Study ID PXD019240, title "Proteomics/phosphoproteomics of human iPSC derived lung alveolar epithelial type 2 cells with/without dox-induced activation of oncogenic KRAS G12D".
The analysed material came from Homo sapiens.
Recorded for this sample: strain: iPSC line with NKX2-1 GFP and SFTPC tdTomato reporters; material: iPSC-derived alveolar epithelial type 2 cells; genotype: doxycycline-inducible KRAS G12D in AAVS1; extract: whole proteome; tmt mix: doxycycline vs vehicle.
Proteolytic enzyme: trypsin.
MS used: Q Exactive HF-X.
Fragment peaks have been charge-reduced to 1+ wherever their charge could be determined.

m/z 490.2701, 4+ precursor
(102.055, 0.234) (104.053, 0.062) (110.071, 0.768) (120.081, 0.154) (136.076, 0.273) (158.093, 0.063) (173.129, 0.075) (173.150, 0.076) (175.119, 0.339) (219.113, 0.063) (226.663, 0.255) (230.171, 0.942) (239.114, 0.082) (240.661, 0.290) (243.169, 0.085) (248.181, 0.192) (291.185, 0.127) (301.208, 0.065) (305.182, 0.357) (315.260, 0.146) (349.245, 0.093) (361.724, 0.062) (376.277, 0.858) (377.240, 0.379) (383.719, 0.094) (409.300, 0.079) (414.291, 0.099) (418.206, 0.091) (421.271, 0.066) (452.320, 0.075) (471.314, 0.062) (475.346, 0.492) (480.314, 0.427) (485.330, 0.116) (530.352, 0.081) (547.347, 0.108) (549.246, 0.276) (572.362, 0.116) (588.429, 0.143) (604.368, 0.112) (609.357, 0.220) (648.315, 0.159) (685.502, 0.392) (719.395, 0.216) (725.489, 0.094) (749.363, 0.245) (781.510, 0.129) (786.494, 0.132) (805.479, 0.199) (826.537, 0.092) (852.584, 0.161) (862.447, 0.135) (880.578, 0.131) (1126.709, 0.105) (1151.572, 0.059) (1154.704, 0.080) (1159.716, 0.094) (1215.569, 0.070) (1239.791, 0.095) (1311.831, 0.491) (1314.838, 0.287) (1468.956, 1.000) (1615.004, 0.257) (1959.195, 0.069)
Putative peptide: (+229.16)-FLGGDM(+15.99)EHTHLVK(+229.16) - 99%
Chemical formula: C82[13C]8H142N20[15N]2O24S; Theoretical neutral mass: 1957.0497 Da; Explained intensity: 36%; Cleavages seen: 9 of 12; Protein: Protein Red (IK, Q13123); Location: 152-164; Taxon: Homo sapiens
Marked peaks:
(102.055, 0.234)(imm E) (104.053, 0.062)(imm M) (110.071, 0.768)(imm H) (120.081, 0.154)(imm F) (136.076, 0.273)(n/a) (158.093, 0.063)(n/a) (173.129, 0.075)(n/a) (173.150, 0.076)(n/a) (175.119, 0.339)(n/a) (219.113, 0.063)(n/a) (226.663, 0.255)(n/a) (230.171, 0.942)(intact tag) (239.114, 0.082)(n/a) (240.661, 0.290)(n/a) (243.169, 0.085)(n/a) (248.181, 0.192)(n/a) (291.185, 0.127)(n/a) (301.208, 0.065)(n/a) (305.182, 0.357)(n/a) (315.260, 0.146)(n/a) (349.245, 0.093)(a1) (361.724, 0.062)(n/a) (376.277, 0.858)(y1) (377.240, 0.379)(b1) (383.719, 0.094)(n/a) (409.300, 0.079)(n/a) (414.291, 0.099)(n/a) (418.206, 0.091)(n/a) (421.271, 0.066)(n/a) (452.320, 0.075)(n/a) (471.314, 0.062)(n/a) (475.346, 0.492)(y2) (480.314, 0.427)(n/a) (485.330, 0.116)(n/a) (530.352, 0.081)(n/a) (547.347, 0.108)(b3) (549.246, 0.276)(n/a) (572.362, 0.116)(n/a) (588.429, 0.143)(y3) (604.368, 0.112)(b4) (609.357, 0.220)(n/a) (648.315, 0.159)(n/a) (685.502, 0.392)(n/a) (719.395, 0.216)(b5) (725.489, 0.094)(y4) (749.363, 0.245)(n/a) (781.510, 0.129)(n/a) (786.494, 0.132)(n/a) (805.479, 0.199)(n/a) (826.537, 0.092)(y5) (852.584, 0.161)(n/a) (862.447, 0.135)(n/a) (880.578, 0.131)(n/a) (1126.709, 0.105)(n/a) (1151.572, 0.059)(n/a) (1154.704, 0.080)(n/a) (1159.716, 0.094)(n/a) (1215.569, 0.070)(b9-H2O) (1239.791, 0.095)(n/a) (1311.831, 0.491)(n/a) (1314.838, 0.287)(n/a) (1468.956, 1.000)(n/a) (1615.004, 0.257)(n/a) (1959.195, 0.069)(n/a)